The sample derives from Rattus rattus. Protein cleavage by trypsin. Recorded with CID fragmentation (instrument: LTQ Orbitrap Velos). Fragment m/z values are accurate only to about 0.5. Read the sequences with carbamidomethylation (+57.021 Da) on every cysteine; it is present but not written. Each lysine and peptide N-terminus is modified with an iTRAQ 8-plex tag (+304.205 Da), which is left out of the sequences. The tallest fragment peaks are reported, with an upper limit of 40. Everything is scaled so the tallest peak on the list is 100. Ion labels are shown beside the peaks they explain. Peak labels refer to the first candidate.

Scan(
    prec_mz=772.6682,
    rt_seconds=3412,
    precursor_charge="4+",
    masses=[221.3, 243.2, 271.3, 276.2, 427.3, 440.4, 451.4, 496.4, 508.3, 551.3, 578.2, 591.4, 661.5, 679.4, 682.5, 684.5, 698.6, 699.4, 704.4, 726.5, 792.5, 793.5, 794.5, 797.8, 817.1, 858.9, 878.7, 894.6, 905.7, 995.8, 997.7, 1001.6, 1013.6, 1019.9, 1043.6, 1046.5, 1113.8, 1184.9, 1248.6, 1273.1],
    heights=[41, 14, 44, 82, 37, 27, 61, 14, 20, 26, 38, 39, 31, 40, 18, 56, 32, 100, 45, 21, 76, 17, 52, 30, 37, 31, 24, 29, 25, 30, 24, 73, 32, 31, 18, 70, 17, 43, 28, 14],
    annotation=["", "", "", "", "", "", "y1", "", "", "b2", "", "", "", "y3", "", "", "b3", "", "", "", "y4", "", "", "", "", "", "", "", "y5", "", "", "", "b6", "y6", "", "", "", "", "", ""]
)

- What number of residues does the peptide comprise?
  A total of 22 residues.

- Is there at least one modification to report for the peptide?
  No.

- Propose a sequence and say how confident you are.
  VFFVESVCDDPDVIAANILEVK
Assignment confidence: very strong
Other candidates: none found

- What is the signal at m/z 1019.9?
  m/z 1019.9 is due to y6, that is, the last 6 residues (NILEVK), charge 1+.